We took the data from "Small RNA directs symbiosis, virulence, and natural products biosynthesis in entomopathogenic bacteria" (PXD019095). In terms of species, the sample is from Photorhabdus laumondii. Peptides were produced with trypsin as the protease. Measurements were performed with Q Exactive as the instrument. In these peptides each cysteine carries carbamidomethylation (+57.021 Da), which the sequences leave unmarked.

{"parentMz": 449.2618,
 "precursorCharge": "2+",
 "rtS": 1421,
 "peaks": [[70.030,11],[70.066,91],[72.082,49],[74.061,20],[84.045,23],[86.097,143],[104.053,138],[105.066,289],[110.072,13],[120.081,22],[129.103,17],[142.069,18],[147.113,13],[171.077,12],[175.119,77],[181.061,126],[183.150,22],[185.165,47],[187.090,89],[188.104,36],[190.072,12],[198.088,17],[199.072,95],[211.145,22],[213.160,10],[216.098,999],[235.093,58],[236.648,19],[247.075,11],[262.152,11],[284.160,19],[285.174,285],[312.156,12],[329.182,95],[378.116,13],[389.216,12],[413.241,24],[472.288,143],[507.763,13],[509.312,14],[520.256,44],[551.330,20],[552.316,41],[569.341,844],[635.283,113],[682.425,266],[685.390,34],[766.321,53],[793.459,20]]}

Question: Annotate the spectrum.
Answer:
y1 175.12
y2 262.15
y4 472.29
y4(2+) 236.65
y5 569.34
y5(2+) 285.17
y6 682.43
b2 216.10
b3 329.18
y5-18 551.33
y5-17 552.32
y7-17 793.46
b2-18 198.09
b2-17 199.07
b3-17 312.16
a2 188.10
int(LP-28) 183.15
int(LP) 211.15
imm. P 70.07
imm. Q-17 84.05
imm. L/I 86.10

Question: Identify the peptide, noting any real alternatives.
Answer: SQLPPLSR
Certainty: almost certain, 99%
Likely co-fragmented peptide: MMDMVDR (2+), giving b3 378.12, y3 389.22, y4 520.26, y5 635.28, y6 766.32